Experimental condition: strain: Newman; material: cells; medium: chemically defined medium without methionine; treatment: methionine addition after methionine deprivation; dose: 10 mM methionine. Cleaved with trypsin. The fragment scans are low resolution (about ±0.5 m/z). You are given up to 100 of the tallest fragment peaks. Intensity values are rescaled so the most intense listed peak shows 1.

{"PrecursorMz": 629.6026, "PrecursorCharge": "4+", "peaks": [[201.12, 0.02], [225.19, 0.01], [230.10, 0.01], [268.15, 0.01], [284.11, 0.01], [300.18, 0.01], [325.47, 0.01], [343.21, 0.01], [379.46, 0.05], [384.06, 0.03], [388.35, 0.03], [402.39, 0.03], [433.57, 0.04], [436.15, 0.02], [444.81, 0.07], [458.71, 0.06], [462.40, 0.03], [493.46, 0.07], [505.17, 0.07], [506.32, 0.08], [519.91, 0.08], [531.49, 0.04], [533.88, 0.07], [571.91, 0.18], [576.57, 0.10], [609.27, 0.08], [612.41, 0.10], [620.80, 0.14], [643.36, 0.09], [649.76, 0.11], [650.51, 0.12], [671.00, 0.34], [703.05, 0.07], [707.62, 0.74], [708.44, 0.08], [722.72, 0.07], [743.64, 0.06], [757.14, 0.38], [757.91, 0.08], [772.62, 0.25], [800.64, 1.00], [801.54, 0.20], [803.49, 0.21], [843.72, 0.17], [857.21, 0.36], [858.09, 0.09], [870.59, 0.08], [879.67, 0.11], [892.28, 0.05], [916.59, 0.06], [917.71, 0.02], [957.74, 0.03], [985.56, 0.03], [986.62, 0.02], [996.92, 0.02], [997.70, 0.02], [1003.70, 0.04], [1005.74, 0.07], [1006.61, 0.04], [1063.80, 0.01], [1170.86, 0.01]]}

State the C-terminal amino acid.
Arginine (R).

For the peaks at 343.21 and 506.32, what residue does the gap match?
The gap is 163.11, which matches tyrosine (Y), residue mass 163.06.

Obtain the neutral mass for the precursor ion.
Neutral mass = 4 × (m/z − 1.00728) = 2514.381 Da.

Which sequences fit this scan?
* TKLYPSLLSVDFLDLQHELKR (confidence 99%)

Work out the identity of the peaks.
  462.40 y7^2
  519.91 y8^2
  576.57 y9^2
  649.76 y10^2
  707.62 y11^2
  757.14 y12^2
  505.17 y12^3
  800.64 y13^2
  857.21 y14^2
  571.91 y14^3
  1005.74 y17^2
  671.00 y17^3
  230.10 b2
  343.21 b3
  506.32 b4
  803.49 b7
  402.39 b7^2
  916.59 b8
  1003.70 b9
  609.27 b11^2
  985.56 b9-18

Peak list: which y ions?
y7, y8, y9, y10, y11, y12, y13, y14 and y17.

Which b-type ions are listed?
b2, b3, b4, b7, b8, b9 and b11.

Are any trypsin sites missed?
Cleavage did not occur after K2 and K20; the total is 2.

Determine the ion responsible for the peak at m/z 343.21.
Identity of m/z 343.21: b3 - the first 3 residues (TKL), charge 1+.